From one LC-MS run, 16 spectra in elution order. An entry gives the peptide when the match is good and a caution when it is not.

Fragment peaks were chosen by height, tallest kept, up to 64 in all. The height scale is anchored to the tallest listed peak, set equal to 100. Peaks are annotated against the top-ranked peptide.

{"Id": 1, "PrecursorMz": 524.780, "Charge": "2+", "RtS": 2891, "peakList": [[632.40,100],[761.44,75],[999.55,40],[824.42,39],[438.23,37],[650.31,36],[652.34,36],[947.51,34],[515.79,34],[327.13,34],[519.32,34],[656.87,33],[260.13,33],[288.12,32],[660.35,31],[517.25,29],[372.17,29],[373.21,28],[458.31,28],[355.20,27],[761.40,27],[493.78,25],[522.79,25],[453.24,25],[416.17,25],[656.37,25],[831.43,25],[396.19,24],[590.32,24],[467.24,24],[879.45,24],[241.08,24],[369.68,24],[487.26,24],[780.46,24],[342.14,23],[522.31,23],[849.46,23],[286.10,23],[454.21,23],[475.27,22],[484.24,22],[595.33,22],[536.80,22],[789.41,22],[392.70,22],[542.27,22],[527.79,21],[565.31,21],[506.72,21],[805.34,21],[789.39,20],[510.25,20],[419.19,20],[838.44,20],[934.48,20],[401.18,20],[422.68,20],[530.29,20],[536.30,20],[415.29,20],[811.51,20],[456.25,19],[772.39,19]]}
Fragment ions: 519.32 y5 | 632.40 y6 +L | 761.44 y7 +E | 947.51 y9 +GE | 288.12 b3 +TGE | 260.13 a3
Putative peptide: TGEELTSAIK, 90%
Chemical formula: C44H77N11O18; Species: Schizosaccharomyces pombe; Order not fixed by the main ion series: G2-E3, T6-K10

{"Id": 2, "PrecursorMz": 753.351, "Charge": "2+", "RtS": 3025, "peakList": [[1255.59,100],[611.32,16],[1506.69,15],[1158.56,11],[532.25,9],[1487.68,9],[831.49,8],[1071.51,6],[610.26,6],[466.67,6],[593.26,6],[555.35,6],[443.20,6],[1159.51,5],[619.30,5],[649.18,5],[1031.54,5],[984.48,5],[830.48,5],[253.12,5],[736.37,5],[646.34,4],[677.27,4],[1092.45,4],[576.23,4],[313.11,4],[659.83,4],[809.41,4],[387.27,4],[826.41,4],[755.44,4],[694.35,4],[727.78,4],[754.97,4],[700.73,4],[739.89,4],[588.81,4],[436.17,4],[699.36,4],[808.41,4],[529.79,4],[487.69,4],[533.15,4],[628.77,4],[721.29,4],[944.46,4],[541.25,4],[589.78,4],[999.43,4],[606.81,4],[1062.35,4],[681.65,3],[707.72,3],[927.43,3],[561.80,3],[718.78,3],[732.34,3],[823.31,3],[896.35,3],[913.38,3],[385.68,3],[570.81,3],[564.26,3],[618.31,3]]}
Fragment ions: 611.32 y5 | 826.41 y7 +QS | 984.48 y9 +GT | 1071.51 y10 +S | 1158.56 y11 +S | 1255.59 y12 +P | 808.41 y7-H2O | 619.30 y12-H2O 2+
Putative peptide: SYPSSGTQSPFYGK, 90%
Chemical formula: C68H96N16O23; Species: Schizosaccharomyces pombe; Order not fixed by the main ion series: S1-Y2, G6-T7, Q8-S9, P10-K14

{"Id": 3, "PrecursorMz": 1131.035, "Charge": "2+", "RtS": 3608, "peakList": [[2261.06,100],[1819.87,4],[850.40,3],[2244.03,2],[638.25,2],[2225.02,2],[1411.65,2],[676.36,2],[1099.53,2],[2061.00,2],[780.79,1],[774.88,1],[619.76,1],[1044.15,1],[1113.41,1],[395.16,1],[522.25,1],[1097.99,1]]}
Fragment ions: 1411.65 y13 | 2061.00 y19 | 395.16 b4 | 638.25 b6 +QD | 850.40 b8 +VI
Putative peptide: AEHGQDVIGEVTINQM(ox)YGGAR, 60%

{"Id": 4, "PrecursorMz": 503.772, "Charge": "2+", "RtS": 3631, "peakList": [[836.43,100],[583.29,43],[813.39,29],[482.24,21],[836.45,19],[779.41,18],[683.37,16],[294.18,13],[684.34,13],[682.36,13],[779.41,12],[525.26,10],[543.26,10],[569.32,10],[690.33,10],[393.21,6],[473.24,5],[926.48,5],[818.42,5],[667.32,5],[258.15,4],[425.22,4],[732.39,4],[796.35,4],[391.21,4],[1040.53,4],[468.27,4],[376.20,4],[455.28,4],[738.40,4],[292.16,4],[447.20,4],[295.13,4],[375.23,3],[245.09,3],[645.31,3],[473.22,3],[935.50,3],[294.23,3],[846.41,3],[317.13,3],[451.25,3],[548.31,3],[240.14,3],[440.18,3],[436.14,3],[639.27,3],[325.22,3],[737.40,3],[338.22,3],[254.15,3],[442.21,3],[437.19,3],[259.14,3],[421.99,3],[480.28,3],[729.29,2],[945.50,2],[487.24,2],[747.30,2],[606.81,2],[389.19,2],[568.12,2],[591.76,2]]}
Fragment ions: 294.18 y2 +FK | 425.22 y3 +M | 482.24 y4 +G | 583.29 y5 +T | 682.36 y6 +V | 779.41 y7 +P | 836.43 y8 +G | 935.50 y9 +V | 818.42 y8-H2O | 240.14 VTG-H2O internal | 254.15 VGP internal | 258.15 VTG internal | 389.19 VTGM internal
Putative peptide: AVGPVTGMFK, 99%
Chemical formula: C46H75N11O12S; Species: Schizosaccharomyces pombe; Order not fixed by the main ion series: F9-K10

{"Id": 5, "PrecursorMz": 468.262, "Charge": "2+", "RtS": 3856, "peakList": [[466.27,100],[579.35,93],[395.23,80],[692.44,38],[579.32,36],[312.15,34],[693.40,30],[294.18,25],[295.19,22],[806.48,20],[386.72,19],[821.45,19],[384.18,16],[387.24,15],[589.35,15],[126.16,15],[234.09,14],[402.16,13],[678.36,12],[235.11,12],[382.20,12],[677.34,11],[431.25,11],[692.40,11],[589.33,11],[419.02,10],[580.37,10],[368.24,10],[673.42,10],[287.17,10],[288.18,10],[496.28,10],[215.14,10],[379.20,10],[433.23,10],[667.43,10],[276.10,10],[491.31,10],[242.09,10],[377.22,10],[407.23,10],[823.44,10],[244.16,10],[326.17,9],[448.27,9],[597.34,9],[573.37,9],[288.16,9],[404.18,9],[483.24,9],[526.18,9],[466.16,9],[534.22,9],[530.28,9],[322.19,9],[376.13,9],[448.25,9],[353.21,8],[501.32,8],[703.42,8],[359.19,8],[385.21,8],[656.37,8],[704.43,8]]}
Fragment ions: 294.18 y2 +FK | 395.23 y3 +T | 466.27 y4 +A | 579.35 y5 +L | 692.44 y6 +I | 806.48 y7 +N | 377.22 y3-H2O | 448.25 y4-H2O
Putative peptide: ENILATFK, 99%
Chemical formula: C43H70N10O13; Species: Schizosaccharomyces pombe; Order not fixed by the main ion series: F7-K8

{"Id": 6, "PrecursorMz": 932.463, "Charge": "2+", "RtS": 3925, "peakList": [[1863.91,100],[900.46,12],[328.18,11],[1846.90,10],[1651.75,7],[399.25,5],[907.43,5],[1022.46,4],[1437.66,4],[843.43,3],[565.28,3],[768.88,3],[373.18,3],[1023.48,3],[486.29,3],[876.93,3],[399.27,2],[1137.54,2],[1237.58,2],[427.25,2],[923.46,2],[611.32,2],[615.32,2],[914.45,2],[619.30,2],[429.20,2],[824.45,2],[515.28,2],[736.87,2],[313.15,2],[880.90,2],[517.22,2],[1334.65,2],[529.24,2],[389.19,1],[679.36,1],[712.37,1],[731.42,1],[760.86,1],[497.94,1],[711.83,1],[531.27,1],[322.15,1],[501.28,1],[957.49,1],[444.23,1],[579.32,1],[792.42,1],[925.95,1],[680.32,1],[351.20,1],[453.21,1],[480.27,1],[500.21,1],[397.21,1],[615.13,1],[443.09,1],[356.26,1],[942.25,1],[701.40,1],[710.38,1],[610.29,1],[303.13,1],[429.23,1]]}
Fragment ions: 565.28 y4 | 792.42 y6 +LN | 907.43 y7 +D | 1022.46 y8 +D | 1437.66 y12 | 768.88 y13 2+ +V | 1651.75 y14 +D | 328.18 b3 +LVD | 427.25 b4 +V | 957.49 b9 | 373.18 y3-CH4SO | 501.28 y4-CH4SO | 615.32 y5-CH4SO | 843.43 y7-CH4SO | 610.29 y10-NH3 2+ | 736.87 y13-CH4SO 2+ | 824.45 b8-H2O | 900.46 prec-CH4SO 2+ | 923.46 prec-H2O 2+ | 1863.91 prec
Putative peptide: LVDVSNTLDDLNKDM(ox)R, 90%
Chemical formula: C76H130N22O30S; Species: Schizosaccharomyces pombe; Order not fixed by the main ion series: L1-V2, S5-L8, L11-N12, K13-R16

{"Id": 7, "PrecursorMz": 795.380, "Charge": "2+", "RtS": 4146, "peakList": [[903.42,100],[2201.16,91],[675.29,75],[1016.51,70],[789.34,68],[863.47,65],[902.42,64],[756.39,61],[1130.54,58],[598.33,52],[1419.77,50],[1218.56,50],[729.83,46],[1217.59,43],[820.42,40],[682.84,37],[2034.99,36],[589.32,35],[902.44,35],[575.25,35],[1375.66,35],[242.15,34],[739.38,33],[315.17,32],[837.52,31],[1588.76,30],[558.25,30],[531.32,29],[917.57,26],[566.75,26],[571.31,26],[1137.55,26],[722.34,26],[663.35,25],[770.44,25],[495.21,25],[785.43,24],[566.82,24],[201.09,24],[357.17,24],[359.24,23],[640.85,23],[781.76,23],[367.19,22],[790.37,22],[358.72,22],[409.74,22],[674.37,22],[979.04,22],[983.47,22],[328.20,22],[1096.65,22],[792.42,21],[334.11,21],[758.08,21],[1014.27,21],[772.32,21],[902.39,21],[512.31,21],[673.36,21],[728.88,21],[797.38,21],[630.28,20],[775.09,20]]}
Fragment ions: 675.29 y6 | 789.34 y7 +N | 902.42 y8 +L | 1130.54 y10 +DI | 242.15 b2 +LQ | 575.25 b5 +MSD | 772.32 y7-NH3 | 729.83 y13-H2O 2+
Putative peptide: LQMSDILNDDSNPK, 90%
Chemical formula: C65H108N18O26S; Species: Schizosaccharomyces pombe; Order not fixed by the main ion series: L1-Q2, M3-S4, D9-K14

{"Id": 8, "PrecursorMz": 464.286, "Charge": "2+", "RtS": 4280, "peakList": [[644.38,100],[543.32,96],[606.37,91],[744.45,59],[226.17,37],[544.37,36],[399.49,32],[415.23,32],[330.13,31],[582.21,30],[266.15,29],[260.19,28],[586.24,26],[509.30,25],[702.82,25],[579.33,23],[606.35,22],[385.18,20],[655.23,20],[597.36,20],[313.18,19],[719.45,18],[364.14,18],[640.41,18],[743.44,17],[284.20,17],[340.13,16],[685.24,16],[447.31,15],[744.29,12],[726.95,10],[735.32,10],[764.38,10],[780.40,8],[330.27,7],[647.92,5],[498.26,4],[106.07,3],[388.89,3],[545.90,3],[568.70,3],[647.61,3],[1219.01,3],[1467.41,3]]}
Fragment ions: 543.32 y4 | 644.38 y5 +T | 743.44 y6 +V | 284.20 b3 +ALV
Putative peptide: ALVTPWLK, 90%
Chemical formula: C46H74N10O10; Species: Schizosaccharomyces pombe; Order not fixed by the main ion series: A1-L2, P5-K8

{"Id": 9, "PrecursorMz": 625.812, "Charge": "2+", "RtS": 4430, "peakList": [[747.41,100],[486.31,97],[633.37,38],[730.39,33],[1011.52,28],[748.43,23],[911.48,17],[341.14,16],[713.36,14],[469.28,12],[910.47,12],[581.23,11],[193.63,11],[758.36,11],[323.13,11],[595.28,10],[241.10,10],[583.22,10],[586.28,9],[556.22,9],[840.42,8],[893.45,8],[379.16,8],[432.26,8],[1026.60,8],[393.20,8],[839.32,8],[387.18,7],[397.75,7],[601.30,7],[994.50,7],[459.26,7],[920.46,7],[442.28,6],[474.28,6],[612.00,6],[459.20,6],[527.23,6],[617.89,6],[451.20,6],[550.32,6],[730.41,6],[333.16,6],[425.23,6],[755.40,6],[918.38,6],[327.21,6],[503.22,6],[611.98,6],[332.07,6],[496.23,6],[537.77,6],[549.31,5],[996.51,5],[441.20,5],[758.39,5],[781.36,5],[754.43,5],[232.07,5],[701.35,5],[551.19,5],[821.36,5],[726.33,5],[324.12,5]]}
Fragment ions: 486.31 y4 | 633.37 y5 +F | 747.41 y6 +N | 910.47 y7 +Y | 1011.52 y8 +T | 341.14 b3 +(pyro)-QQT | 469.28 y4-NH3 | 730.39 y6-NH3 | 893.45 y7-NH3 | 994.50 y8-NH3 | 323.13 b3-H2O | 324.12 b3-NH3 | 379.16 TYN internal | 459.26 FPTI internal
Putative peptide: (pyro)-QQTYNFPTIR, 99%
Chemical formula: C57H83N15O17; Species: Schizosaccharomyces pombe; Order not fixed by the main ion series: Q1-Q2, P7-R10

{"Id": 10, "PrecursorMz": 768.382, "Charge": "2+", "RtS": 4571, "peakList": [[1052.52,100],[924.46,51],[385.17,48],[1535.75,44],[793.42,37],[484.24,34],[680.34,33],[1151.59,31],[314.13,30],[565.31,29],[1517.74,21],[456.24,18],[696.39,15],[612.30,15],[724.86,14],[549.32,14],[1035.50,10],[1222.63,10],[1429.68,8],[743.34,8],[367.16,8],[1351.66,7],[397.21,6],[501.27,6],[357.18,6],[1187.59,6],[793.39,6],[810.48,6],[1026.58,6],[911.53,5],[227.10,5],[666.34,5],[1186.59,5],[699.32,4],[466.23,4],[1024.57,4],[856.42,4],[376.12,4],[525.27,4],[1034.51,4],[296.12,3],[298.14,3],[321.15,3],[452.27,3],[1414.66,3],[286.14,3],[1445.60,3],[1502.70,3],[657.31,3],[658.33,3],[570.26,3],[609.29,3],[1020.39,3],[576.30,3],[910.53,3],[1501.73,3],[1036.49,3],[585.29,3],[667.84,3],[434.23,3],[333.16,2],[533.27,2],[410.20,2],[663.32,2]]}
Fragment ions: 565.31 y4 | 680.34 y5 +D | 793.42 y6 +I | 397.21 y6 2+ | 924.46 y7 +M | 1052.52 y8 +Q | 1151.59 y9 +V | 576.30 y9 2+ | 1222.63 y10 +A | 1351.66 y11 +E | 724.86 y12 2+ +P | 314.13 b3 +SPE | 385.17 b4 +A | 484.24 b5 +V | 612.30 b6 +Q | 743.34 b7 +M | 856.42 b8 +I | 321.15 y2-NH3 | 434.23 y3-NH3 | 663.32 y5-NH3 | 1034.51 y8-H2O | 1035.50 y8-NH3 | 296.12 b3-H2O | 367.16 b4-H2O | 466.23 b5-H2O | 286.14 a3 | 456.24 a5 | 1535.75 prec | 227.10 PE internal | 298.14 PEA internal | 525.27 PEAVQ internal
Putative peptide: SPEAVQMIDNIYR, 99%
Chemical formula: C66H106N18O22S; Species: Schizosaccharomyces pombe; Order not fixed by the main ion series: N10-R13

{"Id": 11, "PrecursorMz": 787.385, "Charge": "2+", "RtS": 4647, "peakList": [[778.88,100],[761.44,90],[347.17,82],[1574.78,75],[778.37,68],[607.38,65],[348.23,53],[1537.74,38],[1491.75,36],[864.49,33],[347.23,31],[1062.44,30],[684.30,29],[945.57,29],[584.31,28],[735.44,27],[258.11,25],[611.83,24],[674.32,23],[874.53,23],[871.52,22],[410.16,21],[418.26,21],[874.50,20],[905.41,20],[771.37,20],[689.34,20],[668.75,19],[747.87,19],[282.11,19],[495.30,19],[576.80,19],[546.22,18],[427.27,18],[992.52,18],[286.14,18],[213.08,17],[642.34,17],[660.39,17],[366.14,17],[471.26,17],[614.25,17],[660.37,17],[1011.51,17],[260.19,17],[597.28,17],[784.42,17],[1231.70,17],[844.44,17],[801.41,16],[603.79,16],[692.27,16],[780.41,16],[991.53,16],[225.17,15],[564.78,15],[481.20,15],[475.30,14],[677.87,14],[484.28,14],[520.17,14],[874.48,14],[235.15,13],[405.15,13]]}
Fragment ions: 347.23 y3 +SLK | 607.38 y5 +LF | 735.44 y6 +Q | 864.49 y7 +E | 1011.51 y8 +M(ox) | 347.17 b3 +QAF | 546.22 b5-NH3 | 692.27 b6-H2O | 1062.44 b9-H2O | 778.37 prec-H2O 2+ | 778.88 prec-NH3 2+
Putative peptide: QAFTDM(ox)EQLFSLK, 99%
Chemical formula: C70H108N16O23S; Species: Schizosaccharomyces pombe; Order not fixed by the main ion series: Q1-F3, T4-D5, L9-F10, S11-K13

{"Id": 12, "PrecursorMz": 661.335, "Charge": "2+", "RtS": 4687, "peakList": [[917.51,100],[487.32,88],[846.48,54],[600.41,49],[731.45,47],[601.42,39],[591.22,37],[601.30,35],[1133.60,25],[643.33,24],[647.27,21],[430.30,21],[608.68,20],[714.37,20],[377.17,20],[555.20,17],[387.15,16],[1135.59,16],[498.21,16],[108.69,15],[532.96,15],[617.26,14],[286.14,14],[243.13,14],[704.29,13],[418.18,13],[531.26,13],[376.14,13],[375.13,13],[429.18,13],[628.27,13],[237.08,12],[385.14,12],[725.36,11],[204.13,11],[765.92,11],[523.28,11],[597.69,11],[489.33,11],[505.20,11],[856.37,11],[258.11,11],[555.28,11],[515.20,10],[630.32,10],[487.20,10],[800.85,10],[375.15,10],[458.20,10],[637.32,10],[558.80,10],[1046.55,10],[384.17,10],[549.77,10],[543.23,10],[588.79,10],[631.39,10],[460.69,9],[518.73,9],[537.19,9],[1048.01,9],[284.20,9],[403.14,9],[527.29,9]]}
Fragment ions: 204.13 y2 +GK | 430.30 y4 +LL | 487.32 y5 +G | 600.41 y6 +L | 731.45 y7 +M | 846.48 y8 +D | 917.51 y9 +A | 1046.55 y10 +E | 1133.60 y11 +S | 591.22 b6 | 258.11 b3-H2O | 387.15 b4-H2O | 403.14 SEAD internal
Putative peptide: STSEADMLGLLGK, 99%
Chemical formula: C55H96N14O21S; Species: Schizosaccharomyces pombe; Order not fixed by the main ion series: S1-T2, G12-K13

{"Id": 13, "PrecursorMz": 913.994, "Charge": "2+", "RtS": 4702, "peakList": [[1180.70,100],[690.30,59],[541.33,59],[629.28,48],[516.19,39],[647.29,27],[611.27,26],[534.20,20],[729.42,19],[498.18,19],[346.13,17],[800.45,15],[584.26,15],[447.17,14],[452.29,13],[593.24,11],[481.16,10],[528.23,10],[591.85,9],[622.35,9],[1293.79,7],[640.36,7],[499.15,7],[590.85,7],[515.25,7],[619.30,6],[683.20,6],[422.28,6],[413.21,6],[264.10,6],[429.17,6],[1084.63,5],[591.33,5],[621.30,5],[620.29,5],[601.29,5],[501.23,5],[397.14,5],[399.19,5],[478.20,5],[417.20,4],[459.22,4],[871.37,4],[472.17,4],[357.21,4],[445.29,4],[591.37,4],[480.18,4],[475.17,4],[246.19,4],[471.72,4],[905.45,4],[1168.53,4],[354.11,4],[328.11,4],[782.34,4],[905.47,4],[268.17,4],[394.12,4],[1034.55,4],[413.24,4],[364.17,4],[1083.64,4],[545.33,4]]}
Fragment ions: 541.33 y5 | 729.42 y7 +ST | 800.45 y8 +A | 1083.64 y11 +GII | 1180.70 y12 +P | 590.85 y12 2+ | 1293.79 y13 +I | 346.13 b3 +SEE | 447.17 b4 +T | 534.20 b5 +S | 647.29 b6 +I | 328.11 b3-H2O | 429.17 b4-H2O | 516.19 b5-H2O | 629.28 b6-H2O | 905.47 prec-NH3 2+ | 268.17 IPG internal | 452.29 PGIIA internal
Putative peptide: SEETSIPGIIASTPPISK, 90%
Chemical formula: C80H135N19O29; Species: Schizosaccharomyces pombe; Order not fixed by the main ion series: S1-E3, G8-I10, S12-T13, P14-K18

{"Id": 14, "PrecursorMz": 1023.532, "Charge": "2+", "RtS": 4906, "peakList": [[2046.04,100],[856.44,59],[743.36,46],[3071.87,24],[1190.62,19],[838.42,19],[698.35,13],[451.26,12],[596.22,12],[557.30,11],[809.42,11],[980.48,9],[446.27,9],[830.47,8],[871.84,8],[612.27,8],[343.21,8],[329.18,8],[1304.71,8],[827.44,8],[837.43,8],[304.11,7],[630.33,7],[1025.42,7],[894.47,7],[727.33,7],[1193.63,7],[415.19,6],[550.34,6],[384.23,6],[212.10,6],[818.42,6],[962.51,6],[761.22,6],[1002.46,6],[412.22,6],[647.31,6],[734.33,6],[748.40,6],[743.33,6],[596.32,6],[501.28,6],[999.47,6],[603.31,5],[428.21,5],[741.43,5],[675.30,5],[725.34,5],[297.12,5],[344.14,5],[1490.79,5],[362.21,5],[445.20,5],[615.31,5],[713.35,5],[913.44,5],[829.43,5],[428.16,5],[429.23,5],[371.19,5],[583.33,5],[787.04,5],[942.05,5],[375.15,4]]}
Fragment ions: 451.26 y3 +LYR | 550.34 y4 +V | 980.48 y8 | 1190.62 y10 +PL | 809.42 y14 2+ | 429.23 b4 | 557.30 b5 +Q | 743.36 b7 +GE | 856.44 b8 +I | 725.34 b7-H2O | 838.42 b8-H2O | 329.18 SIQ internal | 412.22 PLSN internal
Putative peptide: LDSIQGEIPLSNNDVLYR, 90%
Chemical formula: C89H144N24O31; Species: Schizosaccharomyces pombe; Order not fixed by the main ion series: L1-I4, G6-E7, P9-L10, S11-D14, L16-R18

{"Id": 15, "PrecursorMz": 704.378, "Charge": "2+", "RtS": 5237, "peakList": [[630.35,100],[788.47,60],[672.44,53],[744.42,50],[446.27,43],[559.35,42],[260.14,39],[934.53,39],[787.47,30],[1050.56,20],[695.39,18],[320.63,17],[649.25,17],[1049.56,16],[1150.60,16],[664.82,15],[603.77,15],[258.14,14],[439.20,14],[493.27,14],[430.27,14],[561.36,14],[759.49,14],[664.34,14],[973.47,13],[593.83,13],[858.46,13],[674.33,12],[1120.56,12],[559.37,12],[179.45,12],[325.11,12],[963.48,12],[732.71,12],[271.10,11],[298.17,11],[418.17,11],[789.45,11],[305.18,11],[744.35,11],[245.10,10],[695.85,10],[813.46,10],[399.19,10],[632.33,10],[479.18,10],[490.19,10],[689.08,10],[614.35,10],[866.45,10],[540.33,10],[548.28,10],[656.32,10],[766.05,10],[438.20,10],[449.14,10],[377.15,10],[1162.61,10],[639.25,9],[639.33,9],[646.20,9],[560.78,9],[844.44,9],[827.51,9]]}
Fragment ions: 446.27 y4 | 559.35 y5 +I | 672.44 y6 +L | 787.47 y7 +D | 934.53 y8 +F | 1049.56 y9 +D | 1150.60 y10 +T | 258.14 b3 +SGI | 695.85 prec-NH3 2+
Putative peptide: SGITDFDLIAVTR, 99%
Chemical formula: C62H102N16O21; Species: Schizosaccharomyces pombe; Order not fixed by the main ion series: S1-I3, A10-R13

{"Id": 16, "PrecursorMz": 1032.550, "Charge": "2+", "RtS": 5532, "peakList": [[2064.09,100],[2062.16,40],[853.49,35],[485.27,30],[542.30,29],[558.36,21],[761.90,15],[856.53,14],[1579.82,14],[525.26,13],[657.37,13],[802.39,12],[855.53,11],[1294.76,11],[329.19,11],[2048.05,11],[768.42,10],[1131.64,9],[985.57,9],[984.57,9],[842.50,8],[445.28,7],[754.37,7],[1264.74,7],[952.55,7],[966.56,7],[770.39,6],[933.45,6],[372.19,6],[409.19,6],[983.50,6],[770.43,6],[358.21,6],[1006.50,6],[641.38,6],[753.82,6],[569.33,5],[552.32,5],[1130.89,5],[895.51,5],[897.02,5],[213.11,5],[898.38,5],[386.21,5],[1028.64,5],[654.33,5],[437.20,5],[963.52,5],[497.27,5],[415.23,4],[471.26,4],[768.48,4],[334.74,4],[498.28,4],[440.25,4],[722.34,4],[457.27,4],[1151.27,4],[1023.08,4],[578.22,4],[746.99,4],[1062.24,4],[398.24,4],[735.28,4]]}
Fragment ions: 445.28 y4 | 558.36 y5 +I | 855.53 y8 +PTV | 984.57 y9 +E | 1131.64 y10 +F | 761.90 y13 2+ +PMY | 1579.82 y14 +G | 372.19 b4 | 485.27 b5 +L | 542.30 b6 +G | 770.39 b8 +PM | 933.45 b9 +Y | 966.56 y9-H2O | 525.26 b6-NH3 | 457.27 a5 | 2064.09 prec | 386.21 ASNL internal | 985.57 y9 iso1
Putative peptide: VASNLGPMYFEPTVIINAK, 99%
Chemical formula: C95H150N22O27S; Species: Schizosaccharomyces pombe; Order not fixed by the main ion series: V1-N4, P7-M8, P12-V14, I16-K19

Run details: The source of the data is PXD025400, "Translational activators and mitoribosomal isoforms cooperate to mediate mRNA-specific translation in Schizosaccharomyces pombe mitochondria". Organism of origin: Schizosaccharomyces pombe 927. The study identifies translational activators (Cbp7, Cbp8) and partners controlling Cytb and Cox1 synthesis in fission yeast mitochondria. cMyc-tagged Cbp7, Mrh5 and Ppr4 were immunoprecipitated from mitochondrial extracts, with an untagged wild type as control, and co-purifying proteins were identified by LC-MS/MS. Conditions of this sample: material: mitochondria; extract: anti-cMyc immunoprecipitate. Proteins were subjected to digestion with trypsin. Instrument | timsTOF Pro.